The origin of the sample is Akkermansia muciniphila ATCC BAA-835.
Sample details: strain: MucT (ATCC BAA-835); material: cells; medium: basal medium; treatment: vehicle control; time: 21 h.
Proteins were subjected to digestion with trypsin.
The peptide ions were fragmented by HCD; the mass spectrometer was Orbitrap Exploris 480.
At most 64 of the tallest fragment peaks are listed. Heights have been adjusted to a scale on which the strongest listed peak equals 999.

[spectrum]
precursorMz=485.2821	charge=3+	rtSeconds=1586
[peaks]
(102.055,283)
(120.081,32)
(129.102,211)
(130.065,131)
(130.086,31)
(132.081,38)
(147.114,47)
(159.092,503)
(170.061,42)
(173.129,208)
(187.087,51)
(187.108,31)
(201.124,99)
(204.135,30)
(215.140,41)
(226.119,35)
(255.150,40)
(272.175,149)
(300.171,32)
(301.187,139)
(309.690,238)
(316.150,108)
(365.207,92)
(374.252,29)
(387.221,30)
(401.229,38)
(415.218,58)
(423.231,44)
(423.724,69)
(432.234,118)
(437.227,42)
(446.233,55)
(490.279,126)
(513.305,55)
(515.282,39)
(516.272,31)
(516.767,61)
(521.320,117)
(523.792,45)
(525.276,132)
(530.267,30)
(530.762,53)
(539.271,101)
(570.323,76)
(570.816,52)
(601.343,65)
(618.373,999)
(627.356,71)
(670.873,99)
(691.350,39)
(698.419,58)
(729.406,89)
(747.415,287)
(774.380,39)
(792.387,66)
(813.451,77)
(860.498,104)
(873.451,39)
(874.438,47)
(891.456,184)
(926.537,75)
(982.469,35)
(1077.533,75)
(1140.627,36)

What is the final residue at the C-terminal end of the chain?
It is lysine (K).

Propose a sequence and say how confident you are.
1. ISLDVLDKPATPGK | 99%

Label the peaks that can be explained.
129.10 y1-H2O, 173.13 a2, 301.19 y3, 201.12 b2, 670.87 y13 2+, 813.45 y8, 570.32 y6, 926.54 y9, 627.36 y12 2+, 698.42 y7, 513.31 y10 2+, 570.82 y11 2+, 147.11 y1, 1140.63 y11, 187.11 y2-NH3, 130.09 y1-NH3, 204.14 y2
Apparently also in the isolation window: KFKDGDTVWIEPFRAK, 4+, precursor 485.01. Ions: 374.25 y3, 521.32 y4, 618.37 y5, 747.42 y6, 792.39 b7, 860.50 y7, 891.46 b8, 1077.53 b9